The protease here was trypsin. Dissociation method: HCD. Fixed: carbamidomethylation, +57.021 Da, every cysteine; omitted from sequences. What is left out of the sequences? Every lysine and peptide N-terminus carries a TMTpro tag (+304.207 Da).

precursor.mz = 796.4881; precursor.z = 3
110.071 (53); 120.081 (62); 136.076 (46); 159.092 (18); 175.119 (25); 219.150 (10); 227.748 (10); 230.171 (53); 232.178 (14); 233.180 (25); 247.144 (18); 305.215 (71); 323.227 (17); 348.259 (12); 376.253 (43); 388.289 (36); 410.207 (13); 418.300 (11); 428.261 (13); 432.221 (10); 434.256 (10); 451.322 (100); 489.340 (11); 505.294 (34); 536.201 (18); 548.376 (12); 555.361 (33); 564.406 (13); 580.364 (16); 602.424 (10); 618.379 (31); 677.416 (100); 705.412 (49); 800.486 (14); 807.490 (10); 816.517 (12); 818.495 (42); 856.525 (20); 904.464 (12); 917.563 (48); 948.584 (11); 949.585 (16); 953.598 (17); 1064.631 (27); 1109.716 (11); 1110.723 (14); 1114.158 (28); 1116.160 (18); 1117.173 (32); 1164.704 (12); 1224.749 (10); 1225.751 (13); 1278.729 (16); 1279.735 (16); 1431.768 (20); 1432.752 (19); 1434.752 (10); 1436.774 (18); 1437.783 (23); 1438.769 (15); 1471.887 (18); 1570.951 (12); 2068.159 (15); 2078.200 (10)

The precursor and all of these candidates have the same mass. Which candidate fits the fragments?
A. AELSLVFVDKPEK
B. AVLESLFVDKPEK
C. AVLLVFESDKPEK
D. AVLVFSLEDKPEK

Select A (AELSLVFVDKPEK). Matched ions (b and y): 14 for A, 10 for B, 8 for C and 8 for D.

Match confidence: 0.99
Assigned peaks: 120.081: imm F, 219.150: internal VF-CO, 247.144: internal VF, 305.215: whole tag, 348.259: a1, 376.253: b1, 451.322: y1, 505.294: b2, 555.361: y4++, 580.364: y2, 618.379: b3, 677.416: y3, 705.412: b4, 800.486: b5-H2O, 818.495: b5, 917.563: b6, 1064.631: b7, 1109.716: y4, 1110.723: y4 isotope, 1224.749: y5, 1225.751: y5 isotope, 1278.729: b9, 1279.735: b9 isotope